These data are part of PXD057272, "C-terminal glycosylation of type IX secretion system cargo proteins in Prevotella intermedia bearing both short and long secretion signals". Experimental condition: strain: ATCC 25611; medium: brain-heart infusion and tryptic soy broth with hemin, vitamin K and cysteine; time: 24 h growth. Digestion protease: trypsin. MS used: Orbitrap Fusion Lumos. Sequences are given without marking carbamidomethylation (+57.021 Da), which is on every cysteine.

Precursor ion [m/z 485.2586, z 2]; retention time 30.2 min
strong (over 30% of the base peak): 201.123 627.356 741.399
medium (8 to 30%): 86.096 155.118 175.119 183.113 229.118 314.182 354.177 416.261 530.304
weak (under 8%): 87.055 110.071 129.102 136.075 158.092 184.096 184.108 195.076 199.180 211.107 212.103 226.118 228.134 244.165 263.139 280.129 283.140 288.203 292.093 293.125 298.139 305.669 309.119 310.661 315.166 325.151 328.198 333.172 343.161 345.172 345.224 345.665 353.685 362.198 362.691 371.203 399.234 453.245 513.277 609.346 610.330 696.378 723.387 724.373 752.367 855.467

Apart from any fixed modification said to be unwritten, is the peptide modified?
Modifications to report: none.

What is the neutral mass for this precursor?
With 1.00728 as the proton mass, (m/z − 1.00728) × 2 = 968.503 Da.

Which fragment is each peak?
y1 at 175.119; y2 at 288.203; y3 at 345.224; y4 at 416.261; y5 at 530.304; y6 at 627.356; y6^2 at 314.182; y7 at 741.399; y7^2 at 371.203; b2 at 229.118; b3 at 343.161; y1-NH3 at 158.092; y3-NH3 at 328.198; y4-NH3 at 399.234; y5-NH3 at 513.277; y6-NH3 at 610.330; y6-NH3^2 at 305.669; y7-NH3 at 724.373; y7-NH3^2 at 362.691; b2-H2O at 211.107; b3-H2O at 325.151; a2 at 201.123; a3 at 315.166; int(NP-CO) at 184.108; int(NP) at 212.103; int(LN) at 228.134; int(PNA) at 283.140; int(PNAGL) at 453.245; imm. L/I at 86.096; imm. N at 87.055

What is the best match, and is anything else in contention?
DLNPNAGLR (confidence 99%)

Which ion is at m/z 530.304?
m/z 530.304 is identified as y5, representing the last 5 residues (NAGLR), charge 1+.

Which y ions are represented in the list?
y1, y2, y3, y4, y5, y6 and y7.

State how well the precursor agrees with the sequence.
Error -1.3 ppm vs. calculated m/z 485.2592.

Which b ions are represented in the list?
b2 and b3.